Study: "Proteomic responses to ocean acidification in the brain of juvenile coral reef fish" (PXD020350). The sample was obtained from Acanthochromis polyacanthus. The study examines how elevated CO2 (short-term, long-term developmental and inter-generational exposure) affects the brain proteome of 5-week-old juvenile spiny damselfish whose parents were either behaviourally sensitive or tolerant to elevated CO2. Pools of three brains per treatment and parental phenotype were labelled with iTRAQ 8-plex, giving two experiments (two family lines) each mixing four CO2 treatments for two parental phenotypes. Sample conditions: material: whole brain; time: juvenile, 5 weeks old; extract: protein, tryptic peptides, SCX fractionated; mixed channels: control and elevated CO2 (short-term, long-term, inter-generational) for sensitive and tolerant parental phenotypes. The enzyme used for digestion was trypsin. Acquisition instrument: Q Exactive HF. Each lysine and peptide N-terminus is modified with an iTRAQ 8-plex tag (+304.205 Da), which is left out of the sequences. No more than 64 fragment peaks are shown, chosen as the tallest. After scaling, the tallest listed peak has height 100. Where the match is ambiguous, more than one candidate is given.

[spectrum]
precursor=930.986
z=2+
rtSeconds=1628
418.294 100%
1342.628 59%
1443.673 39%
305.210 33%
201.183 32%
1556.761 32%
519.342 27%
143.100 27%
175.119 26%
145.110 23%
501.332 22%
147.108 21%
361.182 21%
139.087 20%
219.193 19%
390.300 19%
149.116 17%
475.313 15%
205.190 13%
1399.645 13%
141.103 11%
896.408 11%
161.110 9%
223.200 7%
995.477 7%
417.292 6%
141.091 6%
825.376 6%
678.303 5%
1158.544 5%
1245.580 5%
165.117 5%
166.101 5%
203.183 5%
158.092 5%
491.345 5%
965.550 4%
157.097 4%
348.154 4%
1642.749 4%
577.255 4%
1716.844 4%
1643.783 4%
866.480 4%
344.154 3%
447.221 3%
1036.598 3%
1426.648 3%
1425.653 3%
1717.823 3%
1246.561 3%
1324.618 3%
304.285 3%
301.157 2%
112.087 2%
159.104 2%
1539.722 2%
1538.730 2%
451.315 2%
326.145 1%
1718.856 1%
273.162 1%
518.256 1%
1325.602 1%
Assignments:
y_1 +R: 175.119
y_3 +GE: 361.182
y_5 +SE: 577.255
y_6 +T: 678.303
y_7 +F: 825.376
y_8 +A: 896.408
y_9 +V: 995.477
y_10 +Y: 1158.544
y_11 +S: 1245.580
y_12 +P: 1342.628
y_13 +T: 1443.673
b_1 +I: 418.294
b_2 +T: 519.342
b_5 +PSY: 866.480
b_6 +V: 965.550
b_7 +A: 1036.598
y_1-NH3: 158.092
y_3-NH3: 344.154
y_12-H2O: 1324.618
y_12-NH3: 1325.602
y_13-H2O: 1425.653
y_13-NH3: 1426.648
b_2-H2O: 501.332
a_1: 390.300
a_2: 491.345
int. PSY: 348.154
int. PSYV: 447.221
int. PSYVA: 518.256
imm(R-NH3): 112.087
whole tag: 305.210
First choice: ITPSYVAFTSEGER
Confidence: 99%
PTMs: only the fixed ones | Matched intensity: 57% | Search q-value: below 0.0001 | Stretches of unproven order: S10-E11, G12-E13